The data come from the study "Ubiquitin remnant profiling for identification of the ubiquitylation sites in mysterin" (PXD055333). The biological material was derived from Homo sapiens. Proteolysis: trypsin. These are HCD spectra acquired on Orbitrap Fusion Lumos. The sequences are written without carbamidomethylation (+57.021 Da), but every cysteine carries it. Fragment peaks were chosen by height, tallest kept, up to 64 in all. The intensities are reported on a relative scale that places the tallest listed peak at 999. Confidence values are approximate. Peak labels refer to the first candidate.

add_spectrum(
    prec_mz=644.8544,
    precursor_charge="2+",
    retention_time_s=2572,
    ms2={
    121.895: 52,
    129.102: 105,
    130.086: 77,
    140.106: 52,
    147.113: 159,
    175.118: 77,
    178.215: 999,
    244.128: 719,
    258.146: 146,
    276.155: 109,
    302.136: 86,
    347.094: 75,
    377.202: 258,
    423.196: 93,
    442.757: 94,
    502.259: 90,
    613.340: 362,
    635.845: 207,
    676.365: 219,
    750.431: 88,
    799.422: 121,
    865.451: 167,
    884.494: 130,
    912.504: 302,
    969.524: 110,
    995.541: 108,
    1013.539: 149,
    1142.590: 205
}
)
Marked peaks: y1 at 147.113, y2 at 276.155, y3 at 377.202, y5 at 676.365, b4 at 613.340, b5 at 799.422, b6 at 912.504, b8 at 1142.590, y1-H2O at 129.102, y1-NH3 at 130.086, y2-H2O at 258.146, b7-H2O at 995.541, p-H2O++ at 635.845
First choice: RK[+114.0429]VDWLTEK (secure)
Elemental formula: C57H93N17O17
Precursor mass error: +0.6 ppm
Explained intensity: 44%
Bond coverage: 5 of 8
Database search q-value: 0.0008
Precursor neutral mass: 1287.694 Da